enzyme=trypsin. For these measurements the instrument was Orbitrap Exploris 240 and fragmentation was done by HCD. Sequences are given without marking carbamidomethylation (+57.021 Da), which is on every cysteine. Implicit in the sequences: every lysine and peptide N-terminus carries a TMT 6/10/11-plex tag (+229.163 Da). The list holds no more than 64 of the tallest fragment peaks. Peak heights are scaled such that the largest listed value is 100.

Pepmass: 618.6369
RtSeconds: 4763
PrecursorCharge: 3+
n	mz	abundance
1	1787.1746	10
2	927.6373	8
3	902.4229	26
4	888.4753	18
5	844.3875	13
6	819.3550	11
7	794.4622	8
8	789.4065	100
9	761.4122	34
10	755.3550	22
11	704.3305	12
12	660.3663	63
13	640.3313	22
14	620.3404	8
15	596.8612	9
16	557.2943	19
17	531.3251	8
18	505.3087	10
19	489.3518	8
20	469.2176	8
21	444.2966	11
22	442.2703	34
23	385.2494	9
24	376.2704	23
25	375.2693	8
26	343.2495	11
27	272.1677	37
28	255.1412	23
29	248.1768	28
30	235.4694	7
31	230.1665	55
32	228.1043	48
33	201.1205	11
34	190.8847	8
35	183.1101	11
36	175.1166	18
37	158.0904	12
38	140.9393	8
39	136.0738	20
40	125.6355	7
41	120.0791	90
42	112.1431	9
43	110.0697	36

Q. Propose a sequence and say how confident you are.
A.
1) LTSEEVFDM(+15.99)DGIPR: 99%

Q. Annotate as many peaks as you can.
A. immonium F 120.0791, y1-17 158.0904, y1 175.1166, tag ion 230.1665, y2-17 255.1412, y2 272.1677, b1 343.2495, y3 385.2494, y4 442.2703, b2 444.2966, b3 531.3251, y5 557.2943, y6-64 640.3313, b4 660.3663, y6 704.3305, y7-64 755.3550, a5 761.4122, b5 789.4065, y7 819.3550, b6 888.4753, y8-64 902.4229

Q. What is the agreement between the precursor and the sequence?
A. Compared with the calculated m/z (618.6433), the error amounts to -10.3 ppm.

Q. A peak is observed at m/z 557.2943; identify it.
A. m/z 557.2943, ion y5, the last 5 residues (DGIPR), charge 1+.

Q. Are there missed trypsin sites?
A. None present.

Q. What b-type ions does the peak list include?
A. b1, b2, b3, b4, b5 and b6.